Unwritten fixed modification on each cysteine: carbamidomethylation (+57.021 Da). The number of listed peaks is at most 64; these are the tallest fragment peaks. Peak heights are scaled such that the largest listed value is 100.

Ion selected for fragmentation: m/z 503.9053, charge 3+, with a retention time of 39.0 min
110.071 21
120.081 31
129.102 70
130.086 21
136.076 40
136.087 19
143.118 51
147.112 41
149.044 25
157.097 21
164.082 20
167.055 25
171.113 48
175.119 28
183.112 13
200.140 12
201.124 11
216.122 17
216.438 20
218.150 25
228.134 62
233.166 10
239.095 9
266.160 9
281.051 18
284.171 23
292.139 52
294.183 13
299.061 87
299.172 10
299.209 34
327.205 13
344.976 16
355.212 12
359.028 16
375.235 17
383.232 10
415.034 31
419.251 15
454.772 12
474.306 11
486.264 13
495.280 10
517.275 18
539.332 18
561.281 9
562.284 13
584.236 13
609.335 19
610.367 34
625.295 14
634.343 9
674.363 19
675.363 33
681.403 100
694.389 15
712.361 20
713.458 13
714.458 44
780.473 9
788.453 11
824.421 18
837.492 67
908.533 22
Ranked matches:
1. HTDTEMTGYVVTR	strong
PTMs: none
Chemical formula: C63H100N18O23S
Explained intensity: 9%
Bond coverage: 5 of 12
Source protein: Mitogen-activated protein kinase 13 (Mapk13, Q9Z1B7)
Protein positions: 174-186
Species: Mus musculus
Order taken from the database: H1-E5, M6-T7, G8-Y9, V11-T12
Assignments:
110.071  imm. H
136.076  imm. Y
175.119  y(1)
375.235  y(3)
474.306  y(4)
584.236  b(5)
694.389  y(6)

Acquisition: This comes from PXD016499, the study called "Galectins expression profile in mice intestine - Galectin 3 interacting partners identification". Sample origin: Mus musculus. Protease: trypsin. Fragment ions were generated by HCD.